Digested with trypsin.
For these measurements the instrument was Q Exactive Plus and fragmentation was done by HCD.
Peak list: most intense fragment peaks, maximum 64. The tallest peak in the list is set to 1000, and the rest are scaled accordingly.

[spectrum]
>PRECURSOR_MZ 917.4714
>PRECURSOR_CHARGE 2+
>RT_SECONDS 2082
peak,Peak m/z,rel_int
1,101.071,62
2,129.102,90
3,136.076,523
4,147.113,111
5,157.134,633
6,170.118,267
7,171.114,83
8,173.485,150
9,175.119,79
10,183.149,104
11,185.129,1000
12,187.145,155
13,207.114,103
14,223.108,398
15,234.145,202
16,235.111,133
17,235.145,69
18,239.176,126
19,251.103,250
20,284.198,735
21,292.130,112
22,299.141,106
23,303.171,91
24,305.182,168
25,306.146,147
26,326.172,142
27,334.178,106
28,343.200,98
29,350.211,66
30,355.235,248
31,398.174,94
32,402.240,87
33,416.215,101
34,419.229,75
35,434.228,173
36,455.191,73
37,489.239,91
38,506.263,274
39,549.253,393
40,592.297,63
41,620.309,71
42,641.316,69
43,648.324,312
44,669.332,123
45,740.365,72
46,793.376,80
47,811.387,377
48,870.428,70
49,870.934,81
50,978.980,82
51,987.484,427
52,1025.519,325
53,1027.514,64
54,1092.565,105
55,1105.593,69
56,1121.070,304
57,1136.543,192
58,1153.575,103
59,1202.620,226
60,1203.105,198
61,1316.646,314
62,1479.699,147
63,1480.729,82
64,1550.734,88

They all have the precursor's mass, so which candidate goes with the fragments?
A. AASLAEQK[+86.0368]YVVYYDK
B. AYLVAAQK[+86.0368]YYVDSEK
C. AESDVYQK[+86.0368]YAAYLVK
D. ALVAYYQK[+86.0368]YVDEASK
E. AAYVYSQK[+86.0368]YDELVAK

Result: D, ALVAYYQK[+86.0368]YVDEASK. Series b and y, matched ions: 2 for A, 3 for B, 1 for C, 16 for D and 3 for E.

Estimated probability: 90%
Fragment matches:
m/z 101.071: imm Q
m/z 129.102: y1-H2O
m/z 136.076: imm Y
m/z 147.113: y1
m/z 157.134: a2
m/z 171.114: int(VA)
m/z 185.129: b2
m/z 234.145: y2
m/z 284.198: b3
m/z 292.130: int(YQ)
m/z 305.182: y3
m/z 334.178: int(VAY)
m/z 343.200: int(QK[+86.0368])
m/z 355.235: b4
m/z 398.174: int(AYY)
m/z 416.215: y4-H2O
m/z 434.228: y4
m/z 455.191: int(YYQ)
m/z 506.263: int(YQK[+86.0368])
m/z 549.253: y5
m/z 592.297: int(K[+86.0368]YVD)
m/z 648.324: y6
m/z 740.365: y11 2+
m/z 793.376: y7-H2O
m/z 811.387: y7
m/z 1025.519: y8
m/z 1136.543: y9-NH3
m/z 1153.575: y9
m/z 1316.646: y10
m/z 1479.699: y11
m/z 1550.734: y12